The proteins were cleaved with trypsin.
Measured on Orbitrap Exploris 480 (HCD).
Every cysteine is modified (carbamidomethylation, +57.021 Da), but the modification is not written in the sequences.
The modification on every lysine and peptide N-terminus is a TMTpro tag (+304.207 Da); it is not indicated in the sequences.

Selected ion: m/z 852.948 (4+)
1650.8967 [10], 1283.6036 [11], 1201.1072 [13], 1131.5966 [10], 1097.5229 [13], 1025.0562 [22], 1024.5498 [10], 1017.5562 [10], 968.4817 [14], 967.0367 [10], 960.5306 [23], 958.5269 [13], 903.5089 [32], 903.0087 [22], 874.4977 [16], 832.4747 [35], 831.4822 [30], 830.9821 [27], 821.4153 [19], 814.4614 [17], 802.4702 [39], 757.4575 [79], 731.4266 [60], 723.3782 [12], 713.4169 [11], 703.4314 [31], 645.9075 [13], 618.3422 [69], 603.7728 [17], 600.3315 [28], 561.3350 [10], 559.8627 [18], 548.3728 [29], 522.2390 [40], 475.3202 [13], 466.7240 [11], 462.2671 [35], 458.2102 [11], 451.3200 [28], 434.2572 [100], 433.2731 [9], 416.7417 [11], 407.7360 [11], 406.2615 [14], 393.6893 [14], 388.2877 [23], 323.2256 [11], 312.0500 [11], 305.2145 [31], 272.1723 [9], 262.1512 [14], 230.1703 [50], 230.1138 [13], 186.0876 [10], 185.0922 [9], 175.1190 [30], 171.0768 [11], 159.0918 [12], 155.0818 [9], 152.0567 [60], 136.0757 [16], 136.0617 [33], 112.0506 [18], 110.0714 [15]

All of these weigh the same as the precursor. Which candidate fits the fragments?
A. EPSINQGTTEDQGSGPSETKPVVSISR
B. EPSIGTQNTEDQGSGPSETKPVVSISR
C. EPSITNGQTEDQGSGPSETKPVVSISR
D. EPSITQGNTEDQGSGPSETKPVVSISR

Answer D: EPSITQGNTEDQGSGPSETKPVVSISR. Tally of matched b and y ions: 16 for A, 17 for B, 17 for C and 19 for D.

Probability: 99%
Assigned peaks: 155.08 is internal-GP; 175.12 is y1; 185.09 is internal-PS; 186.09 is internal-QG; 230.11 is internal-TQ; 262.15 is y2; 305.21 is tag ion; 406.26 is a1; 434.26 is b1; 462.27 is y4; 561.34 is y5; 600.33 is b3-18; 618.34 is b3; 645.91 is y9^2+; 703.43 is a4; 713.42 is b4-18; 731.43 is b4; 757.46 is y7; 802.47 is y12^2+; 814.46 is b5-18; 830.98 is y13^2+; 831.48 is y13^2+ M+1; 832.47 is b5; 874.50 is y14^2+; 903.01 is y15^2+; 903.51 is y15^2+ M+1; 958.53 is y16-17^2+; 960.53 is b6; 967.04 is y16^2+; 1017.56 is b7; 1024.55 is y17^2+; 1025.06 is y17^2+ M+1; 1131.60 is b8